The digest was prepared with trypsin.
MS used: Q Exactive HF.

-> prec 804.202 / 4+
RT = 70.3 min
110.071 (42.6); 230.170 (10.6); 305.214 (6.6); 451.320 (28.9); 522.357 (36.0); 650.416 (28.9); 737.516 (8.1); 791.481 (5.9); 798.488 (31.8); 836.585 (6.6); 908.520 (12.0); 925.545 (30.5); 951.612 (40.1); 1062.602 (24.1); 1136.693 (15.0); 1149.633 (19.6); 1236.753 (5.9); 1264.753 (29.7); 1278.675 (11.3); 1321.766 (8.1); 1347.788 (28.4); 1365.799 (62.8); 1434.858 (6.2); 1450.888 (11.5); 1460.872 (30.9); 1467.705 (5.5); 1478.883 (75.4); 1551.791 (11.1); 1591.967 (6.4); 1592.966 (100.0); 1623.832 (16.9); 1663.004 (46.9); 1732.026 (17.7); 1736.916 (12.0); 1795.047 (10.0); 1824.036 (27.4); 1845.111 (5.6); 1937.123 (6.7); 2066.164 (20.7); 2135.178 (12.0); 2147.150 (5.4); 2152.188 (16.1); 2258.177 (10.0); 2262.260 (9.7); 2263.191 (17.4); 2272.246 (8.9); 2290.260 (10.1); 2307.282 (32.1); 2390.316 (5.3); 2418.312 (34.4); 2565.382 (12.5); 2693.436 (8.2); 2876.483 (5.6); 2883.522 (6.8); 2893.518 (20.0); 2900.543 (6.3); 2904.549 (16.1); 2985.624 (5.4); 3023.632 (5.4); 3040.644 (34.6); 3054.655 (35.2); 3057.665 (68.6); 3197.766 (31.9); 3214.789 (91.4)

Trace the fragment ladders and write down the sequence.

The precursor ion (m/z 804.202, charge 4+) has a neutral mass of 3212.779 Da.

y ladder, starting at 19.018 for water plus a proton, read from the C-terminus:
y1 451.320: +432.302 = K(+304.21)
y2 522.357: +71.037 = A
y3 650.416: +128.059 = Q
y5 925.545: +275.129 = a gap that fits F + Q (order open)
y6 1062.602: +137.057 = H
y7 1149.633: +87.031 = S
y8 1278.675: +129.042 = E
y10 1551.791: +273.116 = a gap that fits C(+57.02) + L/I, or S + W (order open)
y(n) 2263.191: +711.400 = residues left unassigned
Subtracting the last y ion from MH+: 950.60 = residues left unassigned

In the b series, reading runs from the N-terminus and begins at a proton (1.007):
b1 737.516: +736.509 = K(+304.21) with the terminal +304.21
b2 836.585: +99.069 = V
b3 951.612: +115.027 = D
b5 1136.693: +185.081 = a gap that fits A + N, or G + Q (order open)
b6 1264.753: +128.060 = Q
b7 1365.799: +101.046 = T
b8 1478.883: +113.084 = L/I
b9 1591.967: +113.084 = L/I
b10 1663.004: +71.037 = A
b(n) 2152.188: +489.184 = residues left unassigned

Putting the steps together: (+304.21)-K(+304.21)VD[gap 185.081]QTLLA[gap 273.116]ESH[gap 275.129]QAK(+304.21). This is not a full sequence. Leu and Ile weigh the same, so both are written L.

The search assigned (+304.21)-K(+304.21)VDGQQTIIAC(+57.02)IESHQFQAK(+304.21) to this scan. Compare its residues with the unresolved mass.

GQ accounts for the 185.081 gap (calc. 185.080).
C(+57.02)I accounts for the 273.116 gap (calc. 273.115).
QF accounts for the 275.129 gap (calc. 275.127).
Calculated mass 3212.780 Da; observed 3212.779 Da.

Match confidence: 0.99
Ion assignments: {"451.320": "y1", "522.357": "y2", "650.416": "y3", "925.545": "y5", "1062.602": "y6", "1149.633": "y7", "1278.675": "y8", "1551.791": "y10", "2263.191": "y17", "737.516": "b1", "836.585": "b2", "951.612": "b3", "1136.693": "b5", "1264.753": "b6", "1365.799": "b7", "1478.883": "b8", "1591.967": "b9", "1663.004": "b10", "2152.188": "b14", "908.520": "y5-NH3", "1347.788": "b7-H2O", "1460.872": "b8-H2O", "2135.178": "b14-NH3", "1236.753": "a6", "1450.888": "a8", "110.071": "imm H", "305.214": "intact tag"}